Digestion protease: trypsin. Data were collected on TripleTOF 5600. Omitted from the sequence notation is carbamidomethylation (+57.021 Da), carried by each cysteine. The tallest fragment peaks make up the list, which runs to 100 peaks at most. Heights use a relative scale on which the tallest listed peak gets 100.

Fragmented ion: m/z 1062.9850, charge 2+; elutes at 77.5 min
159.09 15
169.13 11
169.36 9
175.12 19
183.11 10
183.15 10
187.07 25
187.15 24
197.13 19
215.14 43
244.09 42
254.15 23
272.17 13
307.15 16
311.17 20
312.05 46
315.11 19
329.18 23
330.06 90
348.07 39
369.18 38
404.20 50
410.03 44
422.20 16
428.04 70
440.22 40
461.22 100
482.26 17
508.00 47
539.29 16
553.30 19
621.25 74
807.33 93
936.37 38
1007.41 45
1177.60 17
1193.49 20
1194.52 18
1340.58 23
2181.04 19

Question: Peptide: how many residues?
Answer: Number of residues: 18.

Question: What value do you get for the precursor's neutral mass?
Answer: The calculation (m/z − 1.00728) × 2 returns 2123.955 Da.

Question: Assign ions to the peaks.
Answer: 307.15 [y2+]; 404.20 [y3+]; 461.22 [y4+]; 621.25 [y5+]; 807.33 [y6+]; 936.37 [y7+]; 1007.41 [y8+]; 1193.49 [y9+]; 1340.58 [y10+]; 187.07 [b2+]; 244.09 [b3+]; 440.22 [b5-H2O+]; 553.30 [b6-H2O+]; 187.15 [LT-CO internal]; 197.13 [LT-H2O internal]; 215.14 [LT internal]; 315.11 [CGP internal]; 159.09 [imm(W)]

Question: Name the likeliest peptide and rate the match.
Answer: ADGLTLVDFWAEWCGPCK, probability 0.99

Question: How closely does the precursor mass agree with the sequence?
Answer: Error in ppm: +5.2 (calculated m/z 1062.9795).

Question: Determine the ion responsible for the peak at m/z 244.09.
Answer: Ion b3+ is the peak at m/z 244.09: the first 3 residues (ADG), charge 1+.

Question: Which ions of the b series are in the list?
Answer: b2 and b3.

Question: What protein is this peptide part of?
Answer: Thioredoxin (trxA, A0A5C2LKH3), residues 20 to 37.